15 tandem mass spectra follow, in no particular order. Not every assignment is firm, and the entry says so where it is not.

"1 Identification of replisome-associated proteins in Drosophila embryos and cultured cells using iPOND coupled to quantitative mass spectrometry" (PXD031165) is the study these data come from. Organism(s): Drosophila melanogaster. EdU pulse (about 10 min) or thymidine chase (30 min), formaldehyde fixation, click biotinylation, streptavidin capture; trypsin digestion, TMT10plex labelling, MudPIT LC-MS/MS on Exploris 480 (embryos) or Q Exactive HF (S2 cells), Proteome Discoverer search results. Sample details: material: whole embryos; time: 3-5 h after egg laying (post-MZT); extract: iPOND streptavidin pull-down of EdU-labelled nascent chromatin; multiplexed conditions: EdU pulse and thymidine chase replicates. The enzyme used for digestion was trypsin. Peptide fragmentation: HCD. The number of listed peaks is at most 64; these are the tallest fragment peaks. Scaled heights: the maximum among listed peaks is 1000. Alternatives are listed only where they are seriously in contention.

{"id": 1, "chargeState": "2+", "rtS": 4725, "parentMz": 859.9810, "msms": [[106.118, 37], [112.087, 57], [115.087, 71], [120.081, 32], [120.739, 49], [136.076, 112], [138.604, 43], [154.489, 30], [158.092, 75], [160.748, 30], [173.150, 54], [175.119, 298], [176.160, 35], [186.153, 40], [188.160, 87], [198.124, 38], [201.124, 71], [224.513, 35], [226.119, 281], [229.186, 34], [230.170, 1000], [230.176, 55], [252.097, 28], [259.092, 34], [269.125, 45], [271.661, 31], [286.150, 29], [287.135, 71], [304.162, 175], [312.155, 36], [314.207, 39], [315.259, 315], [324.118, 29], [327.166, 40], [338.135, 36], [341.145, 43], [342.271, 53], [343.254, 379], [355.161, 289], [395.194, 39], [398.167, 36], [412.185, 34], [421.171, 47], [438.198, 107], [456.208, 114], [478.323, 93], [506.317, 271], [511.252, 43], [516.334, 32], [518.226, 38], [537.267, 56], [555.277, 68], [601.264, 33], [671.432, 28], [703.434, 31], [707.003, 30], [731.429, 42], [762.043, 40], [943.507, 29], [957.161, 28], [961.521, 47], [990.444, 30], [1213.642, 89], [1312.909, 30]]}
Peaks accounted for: 175.119 is y1 +R; 304.162 is y2 +E; 1213.642 is y10; 343.254 is b1 +(+229.16)-L; 506.317 is b2 +Y; 731.429 is b4 +PQ; 961.521 is b6 +ET; 158.092 is y1-NH3; 286.150 is y2-H2O; 287.135 is y2-NH3; 943.507 is b6-H2O; 315.259 is a1; 478.323 is a2; 703.434 is a4; 314.207 is int. TVI; 355.161 is int. PQE; 456.208 is int. PQET; 518.226 is int. YPQE; 555.277 is int. PQETV; 112.087 is imm. R-NH3; 136.076 is imm. Y; 230.170 is tag ion
Sequence: (+229.16)-LYPQETVILEER
How sure: secure
Chemical formula: C75[13C]4H128N17[15N]O24 | Measured neutral mass: 1717.947 Da | Residues the ladder does not order: P3-Q4, E5-T6, V7-E10

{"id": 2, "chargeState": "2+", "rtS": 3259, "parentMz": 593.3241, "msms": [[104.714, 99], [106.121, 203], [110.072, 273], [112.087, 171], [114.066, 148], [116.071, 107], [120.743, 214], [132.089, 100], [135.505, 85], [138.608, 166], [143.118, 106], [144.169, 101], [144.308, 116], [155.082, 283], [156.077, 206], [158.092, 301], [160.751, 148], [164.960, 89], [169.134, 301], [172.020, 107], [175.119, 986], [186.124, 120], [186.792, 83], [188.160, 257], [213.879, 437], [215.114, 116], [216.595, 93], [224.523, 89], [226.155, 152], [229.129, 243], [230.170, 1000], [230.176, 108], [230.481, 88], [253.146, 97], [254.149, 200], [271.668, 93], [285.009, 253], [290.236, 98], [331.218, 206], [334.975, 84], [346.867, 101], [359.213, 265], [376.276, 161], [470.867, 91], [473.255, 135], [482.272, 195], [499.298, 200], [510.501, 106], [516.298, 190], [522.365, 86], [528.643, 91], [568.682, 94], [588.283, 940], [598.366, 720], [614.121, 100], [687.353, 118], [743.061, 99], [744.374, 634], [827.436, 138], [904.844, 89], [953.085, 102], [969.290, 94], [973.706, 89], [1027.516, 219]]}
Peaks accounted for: 175.119 is y1 +R; 499.298 is y5; 598.366 is y6 +V; 827.436 is y8 +ND; 359.213 is b1 +(+229.16)-E; 473.255 is b2 +N; 588.283 is b3 +D; 687.353 is b4 +V; 744.374 is b5 +G; 158.092 is y1-NH3; 229.129 is y2-NH3; 482.272 is y5-NH3; 331.218 is a1; 254.149 is int. VGP; 112.087 is imm. R-NH3; 230.170 is tag ion
Sequence: (+229.16)-ENDVGPVAR
How sure: secure
Chemical formula: C47[13C]4H85N14[15N]O17 | Measured neutral mass: 1184.634 Da | Residues the ladder does not order: P6-A8

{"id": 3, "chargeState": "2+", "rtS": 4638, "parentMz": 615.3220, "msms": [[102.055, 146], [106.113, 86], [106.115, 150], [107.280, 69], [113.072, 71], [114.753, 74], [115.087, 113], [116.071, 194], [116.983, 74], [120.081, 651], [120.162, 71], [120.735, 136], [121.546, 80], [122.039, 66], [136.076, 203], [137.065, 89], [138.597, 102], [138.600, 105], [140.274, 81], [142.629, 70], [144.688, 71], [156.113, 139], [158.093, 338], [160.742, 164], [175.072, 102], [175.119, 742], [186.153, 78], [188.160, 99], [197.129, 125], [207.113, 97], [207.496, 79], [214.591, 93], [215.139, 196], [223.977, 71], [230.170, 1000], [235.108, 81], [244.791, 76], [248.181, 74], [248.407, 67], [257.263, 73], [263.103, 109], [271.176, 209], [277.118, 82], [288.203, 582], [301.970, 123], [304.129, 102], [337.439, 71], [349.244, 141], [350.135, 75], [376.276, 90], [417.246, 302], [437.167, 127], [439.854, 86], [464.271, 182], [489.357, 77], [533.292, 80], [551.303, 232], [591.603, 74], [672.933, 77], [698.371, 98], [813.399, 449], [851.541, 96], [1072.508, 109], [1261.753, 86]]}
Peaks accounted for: 175.119 is y1 +R; 288.203 is y2 +I; 417.246 is y3 +E; 464.271 is b2 +(+229.16)-FS; 551.303 is b3 +S; 698.371 is b4 +F; 813.399 is b5 +D; 158.093 is y1-NH3; 271.176 is y2-NH3; 533.292 is b3-H2O; 349.244 is a1; 350.135 is int. SFD; 437.167 is int. SSFD; 102.055 is imm. E; 120.081 is imm. F; 230.170 is tag ion
Sequence: (+229.16)-FSSFDEIR
How sure: secure
Chemical formula: C53[13C]4H85N12[15N]O17 | Measured neutral mass: 1228.629 Da | Residues the ladder does not order: F1-S2

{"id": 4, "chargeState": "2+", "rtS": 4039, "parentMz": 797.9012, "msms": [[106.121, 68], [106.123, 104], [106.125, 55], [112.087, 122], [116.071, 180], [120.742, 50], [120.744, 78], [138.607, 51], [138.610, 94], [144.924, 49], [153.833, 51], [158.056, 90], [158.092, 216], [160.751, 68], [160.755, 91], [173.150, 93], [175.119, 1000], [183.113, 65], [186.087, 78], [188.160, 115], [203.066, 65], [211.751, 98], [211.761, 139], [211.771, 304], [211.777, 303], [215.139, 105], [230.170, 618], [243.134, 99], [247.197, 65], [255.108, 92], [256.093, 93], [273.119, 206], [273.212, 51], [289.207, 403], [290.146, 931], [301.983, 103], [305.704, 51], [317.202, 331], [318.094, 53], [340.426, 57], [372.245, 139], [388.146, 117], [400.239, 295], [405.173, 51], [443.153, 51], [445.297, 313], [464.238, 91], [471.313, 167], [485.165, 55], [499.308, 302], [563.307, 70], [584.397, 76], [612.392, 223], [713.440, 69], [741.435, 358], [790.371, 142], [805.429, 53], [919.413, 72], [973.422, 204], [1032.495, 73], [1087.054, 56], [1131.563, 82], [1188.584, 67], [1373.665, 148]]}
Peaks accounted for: 175.119 is y1 +R; 290.146 is y2 +D; 405.173 is y3 +D; 790.371 is y7; 919.413 is y8 +E; 1032.495 is y9 +L; 1131.563 is y10 +V; 317.202 is b1 +(+229.16)-S; 464.238 is b2 +M(+15.99); 563.307 is b3 +V; 805.429 is b5 +LE; 158.092 is y1-NH3; 273.119 is y2-NH3; 388.146 is y3-NH3; 400.239 is b2-CH4SO; 499.308 is b3-CH4SO; 612.392 is b4-CH4SO; 741.435 is b5-CH4SO; 289.207 is a1; 318.094 is int. SDD; 112.087 is imm. R-NH3; 230.170 is tag ion
Sequence: (+229.16)-SM(+15.99)VLELNASDDR
How sure: secure
Chemical formula: C62[13C]4H112N17[15N]O25S | Measured neutral mass: 1593.788 Da | Residues the ladder does not order: L6-S9

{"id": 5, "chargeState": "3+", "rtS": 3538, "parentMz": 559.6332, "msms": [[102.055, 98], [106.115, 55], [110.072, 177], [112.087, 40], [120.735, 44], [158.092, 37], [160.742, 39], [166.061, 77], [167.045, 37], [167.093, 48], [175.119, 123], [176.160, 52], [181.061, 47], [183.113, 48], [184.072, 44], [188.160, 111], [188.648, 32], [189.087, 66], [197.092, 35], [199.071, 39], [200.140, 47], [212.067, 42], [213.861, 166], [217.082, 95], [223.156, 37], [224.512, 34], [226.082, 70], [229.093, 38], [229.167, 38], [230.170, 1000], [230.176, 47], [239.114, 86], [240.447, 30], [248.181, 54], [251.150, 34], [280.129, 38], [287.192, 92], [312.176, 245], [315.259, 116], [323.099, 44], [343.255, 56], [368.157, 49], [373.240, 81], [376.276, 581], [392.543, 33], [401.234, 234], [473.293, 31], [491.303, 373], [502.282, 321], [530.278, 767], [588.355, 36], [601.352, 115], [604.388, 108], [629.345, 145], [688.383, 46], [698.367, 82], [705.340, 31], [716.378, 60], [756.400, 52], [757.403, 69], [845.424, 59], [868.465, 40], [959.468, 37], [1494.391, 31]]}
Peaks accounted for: 376.276 is y1 +K(+229.16); 491.303 is y2 +D; 604.388 is y3 +L; 287.192 is b1 +(+229.16)-G; 401.234 is b2 +N; 530.278 is b3 +E; 629.345 is b4 +V; 716.378 is b5 +S; 845.424 is b6 +E; 959.468 is b7 +N; 473.293 is y2-H2O; 698.367 is b5-H2O; 373.240 is a2; 502.282 is a3; 601.352 is a4; 688.383 is a5; 189.087 is int. SE-CO; 199.071 is int. SE-H2O; 217.082 is int. SE; 229.093 is int. NN; 102.055 is imm. E; 230.170 is tag ion
Sequence: (+229.16)-GNEVSENNLDK(+229.16)
How sure: secure
Chemical formula: C64[13C]8H119N17[15N]2O26 | Measured neutral mass: 1675.878 Da | Residues the ladder does not order: none

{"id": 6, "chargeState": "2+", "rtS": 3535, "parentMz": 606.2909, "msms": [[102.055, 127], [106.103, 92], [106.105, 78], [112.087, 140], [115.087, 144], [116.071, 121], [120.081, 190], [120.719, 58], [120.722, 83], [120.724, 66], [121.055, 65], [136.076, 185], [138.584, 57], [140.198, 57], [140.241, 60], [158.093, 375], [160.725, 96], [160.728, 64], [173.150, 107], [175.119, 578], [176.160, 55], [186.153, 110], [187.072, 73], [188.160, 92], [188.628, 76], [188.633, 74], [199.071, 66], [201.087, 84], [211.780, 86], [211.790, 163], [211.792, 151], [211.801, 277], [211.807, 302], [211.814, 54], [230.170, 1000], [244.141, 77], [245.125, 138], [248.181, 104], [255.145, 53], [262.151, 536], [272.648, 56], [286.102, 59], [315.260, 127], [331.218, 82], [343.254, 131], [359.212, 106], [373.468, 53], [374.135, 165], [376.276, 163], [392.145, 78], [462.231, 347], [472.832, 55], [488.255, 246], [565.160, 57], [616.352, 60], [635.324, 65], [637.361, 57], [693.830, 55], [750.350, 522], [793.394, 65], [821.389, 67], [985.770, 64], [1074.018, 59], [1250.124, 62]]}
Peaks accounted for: 175.119 is y1 +R; 262.151 is y2 +S; 462.231 is y4 +AE; 359.212 is b1 +(+229.16)-E; 488.255 is b2 +E; 635.324 is b3 +F; 750.350 is b4 +D; 821.389 is b5 +A; 158.093 is y1-NH3; 244.141 is y2-H2O; 245.125 is y2-NH3; 331.218 is a1; 793.394 is a5; 374.135 is int. EFD-H2O; 392.145 is int. EFD; 102.055 is imm. E; 112.087 is imm. R-NH3; 120.081 is imm. F; 230.170 is tag ion
Sequence: (+229.16)-EEFDAESR
How sure: secure
Chemical formula: C48[13C]4H79N12[15N]O20 | Measured neutral mass: 1210.567 Da | Residues the ladder does not order: none

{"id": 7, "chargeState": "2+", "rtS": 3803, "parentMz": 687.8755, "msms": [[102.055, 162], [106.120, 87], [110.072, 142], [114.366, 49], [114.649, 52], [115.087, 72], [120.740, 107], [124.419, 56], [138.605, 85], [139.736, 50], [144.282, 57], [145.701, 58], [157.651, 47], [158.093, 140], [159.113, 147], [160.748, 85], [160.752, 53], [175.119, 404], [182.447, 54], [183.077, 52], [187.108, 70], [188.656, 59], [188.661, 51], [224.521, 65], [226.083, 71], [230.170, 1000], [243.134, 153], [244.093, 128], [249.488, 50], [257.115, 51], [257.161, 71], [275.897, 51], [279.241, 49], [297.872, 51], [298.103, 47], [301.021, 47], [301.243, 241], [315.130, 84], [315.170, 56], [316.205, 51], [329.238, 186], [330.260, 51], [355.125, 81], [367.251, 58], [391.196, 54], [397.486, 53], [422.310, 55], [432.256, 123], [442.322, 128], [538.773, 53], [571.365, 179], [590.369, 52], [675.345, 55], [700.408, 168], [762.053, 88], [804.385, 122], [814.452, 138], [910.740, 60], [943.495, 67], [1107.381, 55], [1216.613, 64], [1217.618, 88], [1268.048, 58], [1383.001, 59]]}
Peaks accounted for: 175.119 is y1 +R; 432.256 is y4 +ASV; 675.345 is y6 +NE; 804.385 is y7 +E; 329.238 is b1 +(+229.16)-V; 442.322 is b2 +L; 571.365 is b3 +E; 700.408 is b4 +E; 814.452 is b5 +N; 943.495 is b6 +E; 158.093 is y1-NH3; 257.161 is y2-NH3; 301.243 is a1; 315.130 is int. NEA; 102.055 is imm. E; 230.170 is tag ion
Sequence: (+229.16)-VLEENEASVR
How sure: secure
Chemical formula: C55[13C]4H100N15[15N]O21 | Measured neutral mass: 1373.736 Da | Residues the ladder does not order: A7-V9

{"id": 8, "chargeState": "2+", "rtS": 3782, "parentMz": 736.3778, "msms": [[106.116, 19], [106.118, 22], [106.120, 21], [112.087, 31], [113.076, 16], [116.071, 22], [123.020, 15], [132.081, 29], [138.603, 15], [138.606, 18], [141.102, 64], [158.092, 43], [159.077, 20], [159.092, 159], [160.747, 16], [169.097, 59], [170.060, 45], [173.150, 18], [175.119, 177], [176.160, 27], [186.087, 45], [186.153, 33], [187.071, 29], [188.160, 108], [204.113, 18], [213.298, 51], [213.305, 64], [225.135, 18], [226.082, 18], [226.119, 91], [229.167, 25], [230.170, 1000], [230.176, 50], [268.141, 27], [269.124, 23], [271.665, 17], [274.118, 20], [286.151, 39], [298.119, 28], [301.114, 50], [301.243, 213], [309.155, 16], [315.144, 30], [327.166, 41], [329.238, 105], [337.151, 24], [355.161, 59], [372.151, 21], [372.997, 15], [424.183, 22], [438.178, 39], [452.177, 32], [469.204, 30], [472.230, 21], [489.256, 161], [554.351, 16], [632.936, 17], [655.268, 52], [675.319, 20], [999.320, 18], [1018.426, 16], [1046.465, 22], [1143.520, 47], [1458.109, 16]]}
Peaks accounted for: 175.119 is y1 +R; 489.256 is y3 +WQ; 675.319 is y5 +AD; 1046.465 is y9; 1143.520 is y10 +P; 329.238 is b1 +(+229.16)-V; 554.351 is b4 +PAG; 158.092 is y1-NH3; 286.151 is y2-NH3; 472.230 is y3-NH3; 301.243 is a1; 226.119 is int. PAG; 301.114 is int. GEN; 355.161 is int. PAGE; 372.151 is int. AGEN; 469.204 is int. PAGEN; 112.087 is imm. R-NH3; 159.092 is imm. W; 230.170 is tag ion
Sequence: (+229.16)-VPAGENADWQR
How sure: secure
Chemical formula: C61[13C]4H99N18[15N]O20 | Measured neutral mass: 1470.741 Da | Residues the ladder does not order: A3-G4, E5-N6, A7-D8, W9-Q10

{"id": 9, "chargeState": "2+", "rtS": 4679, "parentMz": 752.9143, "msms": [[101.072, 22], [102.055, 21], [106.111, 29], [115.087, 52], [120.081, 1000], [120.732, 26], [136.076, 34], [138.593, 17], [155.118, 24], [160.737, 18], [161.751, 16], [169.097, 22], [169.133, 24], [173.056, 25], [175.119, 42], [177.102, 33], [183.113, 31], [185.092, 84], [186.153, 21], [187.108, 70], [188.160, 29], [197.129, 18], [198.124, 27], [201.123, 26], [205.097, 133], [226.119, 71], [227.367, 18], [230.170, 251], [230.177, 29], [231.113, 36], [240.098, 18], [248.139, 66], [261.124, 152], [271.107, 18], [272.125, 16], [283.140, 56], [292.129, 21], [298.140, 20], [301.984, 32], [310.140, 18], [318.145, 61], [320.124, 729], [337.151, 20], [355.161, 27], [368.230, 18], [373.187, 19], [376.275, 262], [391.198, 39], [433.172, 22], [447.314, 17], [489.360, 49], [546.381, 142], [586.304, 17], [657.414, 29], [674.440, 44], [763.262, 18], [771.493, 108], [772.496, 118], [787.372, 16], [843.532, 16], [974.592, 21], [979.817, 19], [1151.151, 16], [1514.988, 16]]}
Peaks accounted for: 376.275 is y1 +K(+229.16); 489.360 is y2 +L; 546.381 is y3 +G; 674.440 is y4 +Q; 771.493 is y5 +P; 261.124 is b2 +(+42.01)-AF; 318.145 is b3 +G; 433.172 is b4 +D; 657.414 is y4-NH3; 173.056 is int. GD; 177.102 is int. FG-CO; 183.113 is int. VT-H2O; 198.124 is int. PQ-CO; 201.123 is int. VT; 205.097 is int. FG; 226.119 is int. PQ; 272.125 is int. GDV; 283.140 is int. PQG; 320.124 is int. FGD; 101.072 is imm. Q; 120.081 is imm. F; 230.170 is tag ion
Sequence: (+42.01)-AFGDVTTPQGLK(+229.16)
How sure: secure
Chemical formula: C65[13C]4H110N15[15N]O21 | Measured neutral mass: 1503.814 Da | Residues the ladder does not order: A1-F2, V5-T7

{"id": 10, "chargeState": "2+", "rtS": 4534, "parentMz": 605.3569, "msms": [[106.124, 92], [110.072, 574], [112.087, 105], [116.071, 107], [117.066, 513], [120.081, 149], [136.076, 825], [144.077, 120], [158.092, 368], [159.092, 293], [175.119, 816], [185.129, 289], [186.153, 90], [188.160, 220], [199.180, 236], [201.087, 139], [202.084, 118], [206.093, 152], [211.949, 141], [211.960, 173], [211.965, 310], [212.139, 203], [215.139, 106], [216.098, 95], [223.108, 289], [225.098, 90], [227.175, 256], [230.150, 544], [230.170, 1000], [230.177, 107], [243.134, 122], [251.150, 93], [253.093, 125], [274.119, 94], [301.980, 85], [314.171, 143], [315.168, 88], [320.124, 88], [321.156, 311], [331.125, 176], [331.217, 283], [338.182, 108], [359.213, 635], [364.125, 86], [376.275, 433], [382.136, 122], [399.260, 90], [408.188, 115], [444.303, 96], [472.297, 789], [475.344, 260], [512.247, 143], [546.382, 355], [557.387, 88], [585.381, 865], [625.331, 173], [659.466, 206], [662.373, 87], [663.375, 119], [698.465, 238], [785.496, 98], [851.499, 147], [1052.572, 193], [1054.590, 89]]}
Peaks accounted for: 175.119 is y1 +R; 338.182 is y2 +Y; 512.247 is y4 +SS; 625.331 is y5 +I; 851.499 is y7 +LL; 359.213 is b1 +(+229.16)-E; 472.297 is b2 +L; 585.381 is b3 +L; 698.465 is b4 +I; 785.496 is b5 +S; 158.092 is y1-NH3; 321.156 is y2-NH3; 408.188 is y3-NH3; 331.217 is a1; 444.303 is a2; 557.387 is a3; 112.087 is imm. R-NH3; 136.076 is imm. Y; 230.170 is tag ion
Sequence: (+229.16)-ELLISSYR
How sure: secure
Chemical formula: C52[13C]4H93N12[15N]O16 | Measured neutral mass: 1208.699 Da | Residues the ladder does not order: none

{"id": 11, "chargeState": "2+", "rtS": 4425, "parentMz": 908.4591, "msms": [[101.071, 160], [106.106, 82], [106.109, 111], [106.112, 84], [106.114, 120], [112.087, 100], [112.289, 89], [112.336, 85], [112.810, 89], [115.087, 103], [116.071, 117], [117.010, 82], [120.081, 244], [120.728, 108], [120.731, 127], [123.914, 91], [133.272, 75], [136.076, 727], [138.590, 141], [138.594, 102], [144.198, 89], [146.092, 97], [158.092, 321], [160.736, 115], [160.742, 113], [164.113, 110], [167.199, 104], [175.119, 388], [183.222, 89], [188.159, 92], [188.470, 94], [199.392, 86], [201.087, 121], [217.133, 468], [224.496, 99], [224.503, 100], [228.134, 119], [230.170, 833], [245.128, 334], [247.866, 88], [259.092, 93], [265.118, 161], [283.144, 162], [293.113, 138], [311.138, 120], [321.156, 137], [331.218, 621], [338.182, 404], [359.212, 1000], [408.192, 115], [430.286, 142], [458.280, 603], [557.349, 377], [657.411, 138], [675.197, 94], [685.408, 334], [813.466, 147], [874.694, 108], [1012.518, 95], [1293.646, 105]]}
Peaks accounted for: 175.119 is y1 +R; 338.182 is y2 +Y; 359.212 is b1 +(+229.16)-E; 458.280 is b2 +V; 557.349 is b3 +V; 685.408 is b4 +Q; 813.466 is b5 +Q; 158.092 is y1-NH3; 321.156 is y2-NH3; 331.218 is a1; 430.286 is a2; 657.411 is a4; 217.133 is int. PF-CO; 228.134 is int. VQ; 245.128 is int. PF; 259.092 is int. EE; 265.118 is int. YE-CO; 283.144 is int. FY-CO; 293.113 is int. YE; 311.138 is int. FY; 408.192 is int. PFY; 101.071 is imm. Q; 112.087 is imm. R-NH3; 120.081 is imm. F; 136.076 is imm. Y; 230.170 is tag ion
Sequence: (+229.16)-EVVQQPFYEEYR
How sure: secure
Chemical formula: C81[13C]4H123N18[15N]O25 | Measured neutral mass: 1814.904 Da | Residues the ladder does not order: P6-E10

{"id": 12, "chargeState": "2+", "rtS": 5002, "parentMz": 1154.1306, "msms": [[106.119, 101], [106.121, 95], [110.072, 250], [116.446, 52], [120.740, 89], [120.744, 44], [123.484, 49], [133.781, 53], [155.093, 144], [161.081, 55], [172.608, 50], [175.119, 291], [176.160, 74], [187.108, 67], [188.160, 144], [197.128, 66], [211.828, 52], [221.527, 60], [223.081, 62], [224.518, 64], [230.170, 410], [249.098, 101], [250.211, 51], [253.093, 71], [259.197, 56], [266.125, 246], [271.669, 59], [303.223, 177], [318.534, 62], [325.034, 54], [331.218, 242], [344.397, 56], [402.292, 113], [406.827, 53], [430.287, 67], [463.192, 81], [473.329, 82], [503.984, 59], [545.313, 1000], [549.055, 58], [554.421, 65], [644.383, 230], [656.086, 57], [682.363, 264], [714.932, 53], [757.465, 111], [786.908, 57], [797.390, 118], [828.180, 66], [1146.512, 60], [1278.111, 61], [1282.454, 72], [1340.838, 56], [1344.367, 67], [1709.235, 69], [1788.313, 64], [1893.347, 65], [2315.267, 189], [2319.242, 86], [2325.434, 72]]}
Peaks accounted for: 175.119 is y1 +R; 682.363 is y5; 797.390 is y6 +D; 331.218 is b1 +(+229.16)-T; 430.287 is b2 +V; 545.313 is b3 +D; 644.383 is b4 +V; 757.465 is b5 +L; 303.223 is a1; 402.292 is a2; 253.093 is int. DH; 266.125 is int. HQ; 110.072 is imm. H; 230.170 is tag ion
Sequence: (+229.16)-TVDVLINGAGILDDHQIER
How sure: favoured
Next best: (+229.16)-TVDVLINGAGILDDQHIER (outside chance)
Two adjacent residues could be the other way round.
Measured neutral mass: 2306.247 Da

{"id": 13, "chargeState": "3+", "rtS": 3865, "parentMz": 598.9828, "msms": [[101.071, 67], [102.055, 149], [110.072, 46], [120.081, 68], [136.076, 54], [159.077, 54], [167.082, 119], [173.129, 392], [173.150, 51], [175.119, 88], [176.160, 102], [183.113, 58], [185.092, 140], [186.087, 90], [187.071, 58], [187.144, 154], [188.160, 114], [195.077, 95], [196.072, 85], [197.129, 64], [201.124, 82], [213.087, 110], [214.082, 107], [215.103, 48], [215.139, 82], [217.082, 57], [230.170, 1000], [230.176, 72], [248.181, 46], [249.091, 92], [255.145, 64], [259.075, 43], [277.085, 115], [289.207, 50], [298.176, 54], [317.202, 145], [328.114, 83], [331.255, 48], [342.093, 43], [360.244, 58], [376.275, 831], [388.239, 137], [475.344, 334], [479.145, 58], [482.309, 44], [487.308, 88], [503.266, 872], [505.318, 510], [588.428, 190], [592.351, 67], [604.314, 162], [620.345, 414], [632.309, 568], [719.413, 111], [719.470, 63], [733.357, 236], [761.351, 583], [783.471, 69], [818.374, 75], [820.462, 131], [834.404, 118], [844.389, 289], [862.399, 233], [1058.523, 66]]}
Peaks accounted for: 376.275 is y1 +K(+229.16); 505.318 is y2 +E; 620.345 is y3 +D; 719.413 is y4 +V; 820.462 is y5 +T; 317.202 is b1 +(+229.16)-S; 388.239 is b2 +A; 503.266 is b3 +D; 632.309 is b4 +E; 761.351 is b5 +E; 862.399 is b6 +T; 487.308 is y2-H2O; 844.389 is b6-H2O; 1058.523 is b8-H2O; 289.207 is a1; 360.244 is a2; 604.314 is a4; 733.357 is a5; 834.404 is a6; 159.077 is int. AD-CO; 173.129 is int. TV-CO; 183.113 is int. TV-H2O; 187.071 is int. AD; 187.144 is int. TI-CO; 197.129 is int. TI-H2O; 201.124 is int. TV; 215.103 is int. VD; 215.139 is int. TI; 102.055 is imm. E; 230.170 is tag ion
Sequence: (+229.16)-SADEETITVDEK(+229.16)
How sure: secure
Chemical formula: C70[13C]8H129N15[15N]2O30 | Measured neutral mass: 1793.927 Da | Residues the ladder does not order: none

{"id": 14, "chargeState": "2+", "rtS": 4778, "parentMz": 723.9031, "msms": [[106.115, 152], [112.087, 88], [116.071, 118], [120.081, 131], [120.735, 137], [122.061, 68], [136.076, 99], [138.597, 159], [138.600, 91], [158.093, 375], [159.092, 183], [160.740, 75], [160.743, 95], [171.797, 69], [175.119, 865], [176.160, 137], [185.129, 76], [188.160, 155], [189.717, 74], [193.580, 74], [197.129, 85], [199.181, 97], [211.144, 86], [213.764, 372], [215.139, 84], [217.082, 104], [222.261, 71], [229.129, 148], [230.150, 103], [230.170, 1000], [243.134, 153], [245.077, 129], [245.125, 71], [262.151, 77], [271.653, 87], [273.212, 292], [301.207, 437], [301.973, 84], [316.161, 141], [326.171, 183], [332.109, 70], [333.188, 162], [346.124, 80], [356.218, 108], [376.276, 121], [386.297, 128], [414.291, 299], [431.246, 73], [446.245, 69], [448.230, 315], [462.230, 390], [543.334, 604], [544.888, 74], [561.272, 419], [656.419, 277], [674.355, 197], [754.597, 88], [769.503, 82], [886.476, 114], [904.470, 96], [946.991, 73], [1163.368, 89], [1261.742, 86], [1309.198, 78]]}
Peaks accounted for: 175.119 is y1 +R; 333.188 is y3 +SA; 462.230 is y4 +E; 904.470 is y8; 301.207 is b1 +(+229.16)-A; 414.291 is b2 +L; 543.334 is b3 +E; 656.419 is b4 +I; 769.503 is b5 +L; 158.093 is y1-NH3; 229.129 is y2-NH3; 316.161 is y3-NH3; 273.212 is a1; 386.297 is a2; 332.109 is int. DES; 346.124 is int. TDE; 356.218 is int. LEI; 112.087 is imm. R-NH3; 230.170 is tag ion
Sequence: (+229.16)-ALEILTDESAR
How sure: secure
Chemical formula: C59[13C]4H108N15[15N]O22 | Measured neutral mass: 1445.792 Da | Residues the ladder does not order: T6-D7, S9-A10

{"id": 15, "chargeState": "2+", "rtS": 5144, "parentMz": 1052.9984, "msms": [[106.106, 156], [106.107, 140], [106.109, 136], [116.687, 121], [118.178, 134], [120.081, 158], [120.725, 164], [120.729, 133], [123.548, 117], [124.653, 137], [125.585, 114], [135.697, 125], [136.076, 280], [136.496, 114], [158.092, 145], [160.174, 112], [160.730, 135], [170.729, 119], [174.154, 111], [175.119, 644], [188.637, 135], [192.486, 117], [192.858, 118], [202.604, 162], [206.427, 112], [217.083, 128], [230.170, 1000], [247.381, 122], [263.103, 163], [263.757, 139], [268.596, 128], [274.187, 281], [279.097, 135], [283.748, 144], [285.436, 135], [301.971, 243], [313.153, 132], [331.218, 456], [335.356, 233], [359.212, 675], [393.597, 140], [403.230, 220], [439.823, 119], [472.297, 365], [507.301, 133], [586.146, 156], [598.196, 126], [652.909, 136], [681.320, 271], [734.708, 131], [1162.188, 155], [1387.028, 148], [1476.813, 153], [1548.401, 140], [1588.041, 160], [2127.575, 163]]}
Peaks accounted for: 175.119 is y1 +R; 274.187 is y2 +V; 403.230 is y3 +E; 681.320 is y5 +YD; 359.212 is b1 +(+229.16)-E; 472.297 is b2 +L; 158.092 is y1-NH3; 331.218 is a1; 120.081 is imm. F; 136.076 is imm. Y; 230.170 is tag ion
Sequence: (+229.16)-ELVFDIDM(+15.99)TDYDEVR
How sure: probable
Chemical formula: C89[13C]4H142N19[15N]O33S | Measured neutral mass: 2103.982 Da | Residues the ladder does not order: V3-D10, Y11-D12